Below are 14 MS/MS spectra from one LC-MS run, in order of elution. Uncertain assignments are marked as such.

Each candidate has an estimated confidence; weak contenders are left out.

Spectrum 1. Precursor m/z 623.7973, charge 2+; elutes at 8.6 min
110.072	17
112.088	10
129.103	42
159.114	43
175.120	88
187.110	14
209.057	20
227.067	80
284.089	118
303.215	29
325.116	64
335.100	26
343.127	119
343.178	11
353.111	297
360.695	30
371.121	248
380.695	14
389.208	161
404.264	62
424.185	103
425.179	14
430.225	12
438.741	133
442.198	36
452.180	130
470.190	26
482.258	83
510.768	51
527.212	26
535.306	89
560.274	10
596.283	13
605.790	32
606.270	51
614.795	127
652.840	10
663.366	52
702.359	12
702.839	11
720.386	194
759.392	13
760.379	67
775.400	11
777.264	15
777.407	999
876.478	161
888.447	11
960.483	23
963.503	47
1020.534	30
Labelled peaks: 175.120: y1, 303.215: y2, 404.264: y3, 535.306: y4, 663.366: y5, 720.386: y6, 360.695: y6++, 777.407: y7, 389.208: y7++, 876.478: y8, 438.741: y8++, 963.503: y9, 482.258: y9++, 1020.534: y10, 510.768: y10++, 227.067: b2, 284.089: b3, 371.121: b4, 470.190: b5, 527.212: b6, 759.392: y7-H2O, 760.379: y7-NH3, 380.695: y7-NH3++, 430.225: y8-NH3++, 209.057: b2-H2O, 353.111: b4-H2O, 452.180: b5-H2O, 343.127: a4, 442.198: a5, 614.795: parent-H2O++, 159.114: internal-SV-CO, 187.110: internal-SV, 112.088: imm. R-NH3
Ranking: {"EN[-17.0265]GSVGGQMTKR": "favoured, 75%"}

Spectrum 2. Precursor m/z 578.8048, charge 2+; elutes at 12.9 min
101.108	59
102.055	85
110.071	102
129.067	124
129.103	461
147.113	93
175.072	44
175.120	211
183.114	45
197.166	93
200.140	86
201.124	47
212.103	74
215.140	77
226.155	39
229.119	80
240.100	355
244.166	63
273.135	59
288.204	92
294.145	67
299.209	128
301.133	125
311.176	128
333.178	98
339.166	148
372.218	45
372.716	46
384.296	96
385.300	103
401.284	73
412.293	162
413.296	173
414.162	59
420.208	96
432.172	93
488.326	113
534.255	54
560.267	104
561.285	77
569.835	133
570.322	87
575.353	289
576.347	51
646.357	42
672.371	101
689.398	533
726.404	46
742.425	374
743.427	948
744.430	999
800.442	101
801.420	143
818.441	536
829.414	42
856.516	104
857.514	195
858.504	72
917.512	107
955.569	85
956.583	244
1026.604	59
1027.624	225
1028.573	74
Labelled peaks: 175.120: y1, 288.204: y2, 401.284: y3, 488.326: y4, 575.353: y5, 689.398: y6, 818.441: y7, 917.512: y8, 240.100: b2, 339.166: b3, 672.371: y6-NH3, 801.420: y7-NH3, 212.103: a2, 311.176: a3, 102.055: imm. E
Ranking: {"[-18.0106]-EQVENSSLIR": "favoured, 75%"}

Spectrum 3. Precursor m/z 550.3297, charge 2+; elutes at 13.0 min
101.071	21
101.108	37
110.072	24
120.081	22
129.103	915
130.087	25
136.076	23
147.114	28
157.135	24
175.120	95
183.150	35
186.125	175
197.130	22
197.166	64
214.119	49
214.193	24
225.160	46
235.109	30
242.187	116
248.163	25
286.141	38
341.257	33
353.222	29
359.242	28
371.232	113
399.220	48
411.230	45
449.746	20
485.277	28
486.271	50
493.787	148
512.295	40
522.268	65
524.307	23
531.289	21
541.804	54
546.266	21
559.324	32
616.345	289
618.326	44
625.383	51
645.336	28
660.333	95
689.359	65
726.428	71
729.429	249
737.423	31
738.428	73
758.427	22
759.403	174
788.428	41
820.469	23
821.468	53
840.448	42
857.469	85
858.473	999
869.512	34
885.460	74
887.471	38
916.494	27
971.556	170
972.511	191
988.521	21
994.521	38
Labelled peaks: 175.120: y1, 359.242: y3, 559.324: y5, 616.345: y6, 729.429: y7, 858.473: y8, 493.787: y9++, 242.187: b2, 371.232: b3, 485.277: y9-NH3++, 225.160: b2-NH3, 353.222: b3-H2O, 524.307: b5-NH3, 214.193: a2, 101.108: imm. K
Ranking: {"LKEIGAEALR": "favoured, 80%"}

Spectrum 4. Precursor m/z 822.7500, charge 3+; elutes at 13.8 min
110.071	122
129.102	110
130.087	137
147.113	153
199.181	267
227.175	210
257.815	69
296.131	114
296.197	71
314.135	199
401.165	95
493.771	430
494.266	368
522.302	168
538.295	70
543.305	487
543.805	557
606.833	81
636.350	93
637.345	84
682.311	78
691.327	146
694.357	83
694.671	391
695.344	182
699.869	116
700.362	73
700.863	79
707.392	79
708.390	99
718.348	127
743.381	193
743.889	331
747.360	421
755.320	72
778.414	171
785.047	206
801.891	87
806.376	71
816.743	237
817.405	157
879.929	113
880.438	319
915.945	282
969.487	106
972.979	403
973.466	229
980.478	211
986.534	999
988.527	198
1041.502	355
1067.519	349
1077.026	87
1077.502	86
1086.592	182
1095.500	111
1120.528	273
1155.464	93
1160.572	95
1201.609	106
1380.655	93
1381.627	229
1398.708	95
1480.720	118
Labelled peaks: -
Ranking: unidentified

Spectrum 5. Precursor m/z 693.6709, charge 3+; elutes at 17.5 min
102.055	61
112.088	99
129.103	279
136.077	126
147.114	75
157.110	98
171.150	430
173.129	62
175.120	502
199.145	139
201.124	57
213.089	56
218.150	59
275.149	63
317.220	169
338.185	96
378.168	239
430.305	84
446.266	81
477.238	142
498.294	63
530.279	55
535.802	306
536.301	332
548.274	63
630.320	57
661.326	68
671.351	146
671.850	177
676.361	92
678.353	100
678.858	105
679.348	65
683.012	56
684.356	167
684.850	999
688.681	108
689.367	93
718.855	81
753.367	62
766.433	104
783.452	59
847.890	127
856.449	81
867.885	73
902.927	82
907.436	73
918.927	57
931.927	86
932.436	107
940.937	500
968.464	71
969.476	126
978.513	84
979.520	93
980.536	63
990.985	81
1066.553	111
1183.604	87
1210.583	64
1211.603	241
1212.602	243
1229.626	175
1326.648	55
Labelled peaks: 147.114: y1, 847.890: y15++, 940.937: y17++, 199.145: b2, 856.449: b9, 129.103: y1-H2O, 931.927: y17-H2O++, 932.436: y17-NH3++, 171.150: a2, 102.055: imm. E
Ranking: {"VVSVGDDAITIDKESHVEK, carrying a calcium ion in place of two protons (+37.947 Da) at an undetermined site": "uncertain, 40%"}

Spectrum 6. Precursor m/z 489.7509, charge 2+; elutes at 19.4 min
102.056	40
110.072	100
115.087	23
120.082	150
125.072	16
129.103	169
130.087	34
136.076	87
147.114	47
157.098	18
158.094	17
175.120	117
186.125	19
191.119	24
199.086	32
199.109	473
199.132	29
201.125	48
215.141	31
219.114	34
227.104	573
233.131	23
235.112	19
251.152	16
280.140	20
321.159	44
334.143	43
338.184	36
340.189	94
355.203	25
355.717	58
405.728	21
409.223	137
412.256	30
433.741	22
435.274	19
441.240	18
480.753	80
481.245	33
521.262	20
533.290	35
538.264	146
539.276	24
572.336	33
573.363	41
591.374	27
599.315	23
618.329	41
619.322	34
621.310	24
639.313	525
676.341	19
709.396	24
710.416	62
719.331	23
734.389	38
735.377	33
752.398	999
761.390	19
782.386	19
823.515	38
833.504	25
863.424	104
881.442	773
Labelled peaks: 175.120: y1, 338.184: y2, 409.223: y3, 538.264: y4, 639.313: y5, 752.398: y6, 881.442: y7, 227.104: b2, 340.189: b3, 441.240: b4, 158.094: y1-NH3, 321.159: y2-NH3, 734.389: y6-H2O, 735.377: y6-NH3, 863.424: y7-H2O, 199.109: a2, 215.141: internal-LT, 102.056: imm. E, 136.076: imm. Y
Ranking: {"PELTEAYR": "secure, 99%"}
Formula: C43H67N11O15

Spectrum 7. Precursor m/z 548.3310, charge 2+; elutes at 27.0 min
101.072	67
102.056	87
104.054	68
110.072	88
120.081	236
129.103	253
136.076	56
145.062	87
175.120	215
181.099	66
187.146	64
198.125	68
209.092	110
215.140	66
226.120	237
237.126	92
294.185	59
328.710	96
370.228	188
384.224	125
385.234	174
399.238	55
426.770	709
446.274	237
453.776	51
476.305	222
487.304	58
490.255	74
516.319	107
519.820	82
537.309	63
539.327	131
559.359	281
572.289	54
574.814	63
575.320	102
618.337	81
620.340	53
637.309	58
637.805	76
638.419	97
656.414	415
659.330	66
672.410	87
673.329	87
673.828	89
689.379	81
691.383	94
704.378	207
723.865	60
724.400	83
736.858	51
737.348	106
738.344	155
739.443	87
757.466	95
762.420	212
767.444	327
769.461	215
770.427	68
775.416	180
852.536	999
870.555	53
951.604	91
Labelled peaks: -
Ranking: none found

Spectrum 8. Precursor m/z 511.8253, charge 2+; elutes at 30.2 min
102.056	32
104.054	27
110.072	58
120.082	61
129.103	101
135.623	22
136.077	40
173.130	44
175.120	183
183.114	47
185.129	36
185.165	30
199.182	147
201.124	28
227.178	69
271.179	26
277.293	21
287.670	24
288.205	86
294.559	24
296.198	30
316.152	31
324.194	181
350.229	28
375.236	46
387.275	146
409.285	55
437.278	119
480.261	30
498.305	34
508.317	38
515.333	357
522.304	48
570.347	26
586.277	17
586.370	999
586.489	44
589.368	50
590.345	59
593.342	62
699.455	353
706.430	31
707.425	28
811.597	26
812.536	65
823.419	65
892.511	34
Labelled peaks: 175.120: y1, 288.205: y2, 387.275: y3, 515.333: y4, 586.370: y5, 699.455: y6, 350.229: y6++, 812.536: y7, 324.194: b3, 437.278: b4, 508.317: b5, 271.179: y2-NH3, 498.305: y4-NH3, 183.114: a2, 296.198: a3, 409.285: a4, 185.129: internal-LA, 199.182: internal-LL-CO, 227.178: internal-LL, 102.056: imm. E
Ranking: {"[-18.0106]-EVLLAQVLR": "favoured, 75%"}

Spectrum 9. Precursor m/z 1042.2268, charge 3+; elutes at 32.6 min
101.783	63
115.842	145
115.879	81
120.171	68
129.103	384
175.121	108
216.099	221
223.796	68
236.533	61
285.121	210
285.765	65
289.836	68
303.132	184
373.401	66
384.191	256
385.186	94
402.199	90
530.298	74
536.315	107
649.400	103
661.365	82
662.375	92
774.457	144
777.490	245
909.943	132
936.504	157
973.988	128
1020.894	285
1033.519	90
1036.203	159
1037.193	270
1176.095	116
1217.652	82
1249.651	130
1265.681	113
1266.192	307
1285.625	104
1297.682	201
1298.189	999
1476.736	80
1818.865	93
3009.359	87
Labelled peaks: 175.121: y1, 661.365: y5, 774.457: y6, 1818.865: y15, 909.943: y15++, 973.988: y16++, 1249.651: y21++, 1298.189: y22++, 216.099: b2, 303.132: b3, 402.199: b4, 530.298: b5, 1176.095: b21++, 1217.652: y21-CH4SO++, 285.121: b3-H2O, 384.191: b4-H2O, 1036.203: parent-H2O+++, 536.315: internal-PPELV, 649.400: internal-PPELVI
Ranking: {"SQSVKPPELVIKPVQN[+0.9840]DM[+15.9949]EVDIPEFLR": "uncertain, 60%", "SQSVKPPELVIKPVQ[+0.9840]NDM[+15.9949]EVDIPEFLR": "outside chance, 25%"}

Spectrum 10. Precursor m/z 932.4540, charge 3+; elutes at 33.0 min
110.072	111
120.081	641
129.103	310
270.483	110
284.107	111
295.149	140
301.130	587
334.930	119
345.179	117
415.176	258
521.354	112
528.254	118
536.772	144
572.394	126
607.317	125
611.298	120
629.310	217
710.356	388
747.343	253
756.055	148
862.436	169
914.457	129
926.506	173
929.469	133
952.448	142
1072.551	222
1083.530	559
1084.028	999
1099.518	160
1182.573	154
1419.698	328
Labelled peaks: 1072.551: y9, 536.772: y9++, 1419.698: y12, 710.356: y12++, 1083.530: y18++, 301.130: b2, 415.176: b3, 528.254: b4, 629.310: b5, 952.448: b8, 1099.518: b9, 129.103: y1-H2O, 611.298: b5-H2O, 747.343: internal-PPEFFE, 110.072: imm. H, 120.081: imm. F, 1084.028: y18++ 13C
Ranking: {"YHNITPPEFFEPYSPLHFDQTSK as its M+1 isotope": "probable, 90%"}
Formula: C132H180N30O38

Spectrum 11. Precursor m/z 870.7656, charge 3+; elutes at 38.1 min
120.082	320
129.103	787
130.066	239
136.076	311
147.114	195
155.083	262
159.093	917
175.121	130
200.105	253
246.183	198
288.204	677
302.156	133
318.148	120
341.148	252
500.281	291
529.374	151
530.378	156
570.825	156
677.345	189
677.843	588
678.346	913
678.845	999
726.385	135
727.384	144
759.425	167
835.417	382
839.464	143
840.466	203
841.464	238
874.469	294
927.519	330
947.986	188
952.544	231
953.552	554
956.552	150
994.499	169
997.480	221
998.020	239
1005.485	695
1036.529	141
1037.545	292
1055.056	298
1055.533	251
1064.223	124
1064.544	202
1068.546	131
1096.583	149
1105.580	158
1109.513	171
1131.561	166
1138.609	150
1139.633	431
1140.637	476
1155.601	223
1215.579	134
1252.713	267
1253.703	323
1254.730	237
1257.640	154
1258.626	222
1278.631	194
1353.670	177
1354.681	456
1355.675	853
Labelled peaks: 175.121: y1, 288.204: y2, 994.499: y8, 1131.561: y9, 1278.631: y10, 835.417: y13++, 1005.485: y16++, 200.105: b2, 120.082: imm. F, 136.076: imm. Y
Ranking: {"AQMGLVPQDPFFFHDTVYNNLR as its M+1 isotope": "probable, 90%"}
Formula: C120H173N31O33S

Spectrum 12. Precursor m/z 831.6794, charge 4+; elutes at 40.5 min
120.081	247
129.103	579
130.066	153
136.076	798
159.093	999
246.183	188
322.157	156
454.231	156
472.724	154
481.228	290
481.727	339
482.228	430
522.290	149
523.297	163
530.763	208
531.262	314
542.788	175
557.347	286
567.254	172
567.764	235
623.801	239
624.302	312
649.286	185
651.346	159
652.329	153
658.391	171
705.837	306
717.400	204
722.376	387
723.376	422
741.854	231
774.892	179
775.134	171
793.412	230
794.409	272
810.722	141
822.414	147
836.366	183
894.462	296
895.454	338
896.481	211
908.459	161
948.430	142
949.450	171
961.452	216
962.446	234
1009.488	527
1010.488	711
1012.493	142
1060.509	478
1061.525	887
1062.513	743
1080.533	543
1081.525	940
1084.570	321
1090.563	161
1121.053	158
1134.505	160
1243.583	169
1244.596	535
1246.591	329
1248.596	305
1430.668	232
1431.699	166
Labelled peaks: 557.347: y5, 658.391: y6, 1084.570: y10, 542.788: y10++, 1012.493: b29+++
Ranking: {"IREHLDKGAEMVLVTGGMSVDPDDVTPTAIR as its M+1 isotope": "uncertain, 45%"}

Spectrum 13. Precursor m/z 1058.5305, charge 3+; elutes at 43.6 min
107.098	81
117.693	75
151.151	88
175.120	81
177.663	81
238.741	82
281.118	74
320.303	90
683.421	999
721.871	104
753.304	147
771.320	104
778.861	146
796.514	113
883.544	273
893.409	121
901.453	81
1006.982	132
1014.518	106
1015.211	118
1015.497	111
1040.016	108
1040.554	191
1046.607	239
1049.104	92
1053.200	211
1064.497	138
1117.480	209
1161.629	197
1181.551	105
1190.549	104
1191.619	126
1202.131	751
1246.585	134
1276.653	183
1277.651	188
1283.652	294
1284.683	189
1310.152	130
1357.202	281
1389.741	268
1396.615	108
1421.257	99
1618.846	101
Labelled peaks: 175.120: y1, 683.421: y6, 796.514: y7, 883.544: y8, 1046.607: y9, 1161.629: y10, 1276.653: y11, 1389.741: y12, 1202.131: y21++, 1283.652: y22++, 1357.202: y23++, 771.320: b8, 778.861: b15++, 1006.982: b19++, 1064.497: b20++, 753.304: b8-H2O, 1277.651: y11 13C
Ranking: {"MGGSGAFYPLNPKVDDILDDYSIPLGQIR + a sodium ion in place of a proton (+21.982 Da) (site open)": "uncertain, 40%"}

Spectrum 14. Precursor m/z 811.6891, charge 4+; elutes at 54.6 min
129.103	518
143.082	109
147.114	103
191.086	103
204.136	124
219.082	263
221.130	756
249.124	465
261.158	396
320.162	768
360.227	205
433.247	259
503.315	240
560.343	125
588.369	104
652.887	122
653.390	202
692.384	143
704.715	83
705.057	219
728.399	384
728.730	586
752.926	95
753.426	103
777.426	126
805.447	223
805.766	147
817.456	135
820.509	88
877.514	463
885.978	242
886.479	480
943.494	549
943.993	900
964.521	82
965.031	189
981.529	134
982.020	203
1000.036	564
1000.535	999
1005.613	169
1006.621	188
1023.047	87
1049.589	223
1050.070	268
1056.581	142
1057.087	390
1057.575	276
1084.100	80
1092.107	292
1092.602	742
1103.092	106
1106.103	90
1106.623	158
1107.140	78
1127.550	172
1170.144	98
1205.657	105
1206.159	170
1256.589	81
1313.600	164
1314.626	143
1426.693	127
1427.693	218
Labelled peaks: 692.384: y12++, 777.426: y14++, 964.521: y17++, 1000.036: y18++, 1106.103: y20++, 1170.144: y21++, 1205.657: y22++, 219.082: b2, 1127.550: b11-H2O, 191.086: a2, 1000.535: y18++ 13C, 1206.159: y22++ 13C
Ranking: {"SMVTADDIAQIVASWTGIPVKKLAQEEGER as its M+1 isotope": "favoured, 80%"}

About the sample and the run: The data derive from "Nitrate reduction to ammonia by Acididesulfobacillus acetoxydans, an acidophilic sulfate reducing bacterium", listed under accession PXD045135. Sample: Acididesulfobacillus acetoxydans. The sample: strain: DSM 29876; material: cells; medium: anoxic basal medium with glycerol and yeast extract; time: mid-exponential phase; treatment: nitrate as electron acceptor (20 mM nitrate). Enzyme used for proteolysis: trypsin. The spectra come from Orbitrap Exploris 480, and fragmentation was by HCD.